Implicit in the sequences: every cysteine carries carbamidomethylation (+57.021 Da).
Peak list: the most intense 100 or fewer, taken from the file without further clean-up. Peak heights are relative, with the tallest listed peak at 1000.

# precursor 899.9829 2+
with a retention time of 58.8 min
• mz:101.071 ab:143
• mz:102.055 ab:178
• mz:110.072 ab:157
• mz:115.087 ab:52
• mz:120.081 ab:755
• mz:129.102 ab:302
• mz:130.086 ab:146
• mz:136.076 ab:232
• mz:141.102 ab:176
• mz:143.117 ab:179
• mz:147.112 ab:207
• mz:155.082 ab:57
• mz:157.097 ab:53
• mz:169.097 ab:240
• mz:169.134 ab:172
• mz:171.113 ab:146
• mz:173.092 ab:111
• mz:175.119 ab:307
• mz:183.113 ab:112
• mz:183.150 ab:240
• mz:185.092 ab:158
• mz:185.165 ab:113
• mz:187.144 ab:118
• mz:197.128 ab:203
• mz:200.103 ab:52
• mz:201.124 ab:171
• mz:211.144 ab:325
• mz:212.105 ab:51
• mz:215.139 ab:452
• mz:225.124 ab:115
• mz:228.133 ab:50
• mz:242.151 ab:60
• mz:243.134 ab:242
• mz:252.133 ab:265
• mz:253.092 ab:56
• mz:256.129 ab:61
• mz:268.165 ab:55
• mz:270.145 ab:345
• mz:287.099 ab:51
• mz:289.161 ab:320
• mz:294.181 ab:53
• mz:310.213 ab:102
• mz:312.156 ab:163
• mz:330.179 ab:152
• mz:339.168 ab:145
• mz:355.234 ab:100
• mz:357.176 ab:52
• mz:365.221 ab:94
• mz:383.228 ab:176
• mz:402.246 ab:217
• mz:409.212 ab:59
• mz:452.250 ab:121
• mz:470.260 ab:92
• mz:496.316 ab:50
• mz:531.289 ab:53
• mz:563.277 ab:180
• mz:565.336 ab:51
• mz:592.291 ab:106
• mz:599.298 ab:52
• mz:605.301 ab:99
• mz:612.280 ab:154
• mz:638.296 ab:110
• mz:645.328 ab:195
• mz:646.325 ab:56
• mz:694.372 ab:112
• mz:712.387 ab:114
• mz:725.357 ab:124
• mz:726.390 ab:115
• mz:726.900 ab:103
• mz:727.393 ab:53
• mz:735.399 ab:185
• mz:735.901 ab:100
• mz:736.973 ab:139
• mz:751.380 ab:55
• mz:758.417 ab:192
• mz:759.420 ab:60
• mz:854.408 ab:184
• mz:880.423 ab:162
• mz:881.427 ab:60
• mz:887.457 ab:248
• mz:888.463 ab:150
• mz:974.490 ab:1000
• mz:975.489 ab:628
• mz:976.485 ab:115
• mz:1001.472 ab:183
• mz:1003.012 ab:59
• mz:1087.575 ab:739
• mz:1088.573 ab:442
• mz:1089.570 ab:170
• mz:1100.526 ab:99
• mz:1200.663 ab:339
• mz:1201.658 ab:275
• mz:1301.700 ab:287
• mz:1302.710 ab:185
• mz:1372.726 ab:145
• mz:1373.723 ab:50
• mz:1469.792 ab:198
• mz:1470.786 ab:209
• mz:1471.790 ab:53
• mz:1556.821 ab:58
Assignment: ELSPATLLSELNEIGGR
Assignment confidence: 0.99
Other contenders: none found
Error: +2.2 ppm; Explained intensity: 65%; Bonds covered: 14 of 16; Precursor neutral mass: 1797.951 Da
Annotation: 974.490 (y9); 1087.575 (y10); 975.489 (y9 isotope); 215.139 (a2); 1088.573 (y10 isotope); 270.145 (internal-PAT); 1200.663 (y11); 289.161 (y3); 175.119 (y1); 1301.700 (y12); 1201.658 (y11 isotope); 252.133 (internal-PAT-H2O); 887.457 (y8); 243.134 (b2); 169.097 (internal-PA); 402.246 (y4); 1470.786 (y14 isotope); 1469.792 (y14); 645.328 (y6); 758.417 (y7); 1302.710 (y12 isotope); 735.399 (y14^2); 143.117 (internal-IG-CO); 102.055 (a1); 383.228 (internal-PATL); 141.102 (internal-PA-CO); 201.124 (internal-LS); 1089.570 (y10 2nd isotope); 312.156 (b3-H2O); 185.092 (internal-SP); 888.463 (y8 isotope); 171.113 (internal-IG); 1372.726 (y13); 339.168 (internal-ELN-H2O); 976.485 (y9 2nd isotope); 726.390 (y14-H2O^2); 225.124 (b2-H2O); 712.387 (b7); 183.113 (internal-LS-H2O); 694.372 (b7-H2O); 173.092 (internal-AT); 735.901 (y14^2 isotope); 470.260 (internal-LNEI); 256.129 (internal-SPA); 759.420 (y7 isotope); 409.212 (b4-H2O); 1556.821 (y15); 155.082 (internal-AT-H2O); 1471.790 (y14 2nd isotope); 157.097 (internal-SP-CO); 531.289 (y5); 357.176 (internal-ELN); 599.298 (b6); 228.133 (internal-LN); 1373.723 (y13 isotope); 496.316 (internal-PATLL)

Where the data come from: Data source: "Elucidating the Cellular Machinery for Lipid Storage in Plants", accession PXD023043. Sample source (organism): Nicotiana benthamiana. Recorded for this sample: material: leaf GFP affinity capture eluate; extract: GFP-Trap pull-down, in-gel trypsin digest. Digested with trypsin. Instrument used: Q Exactive.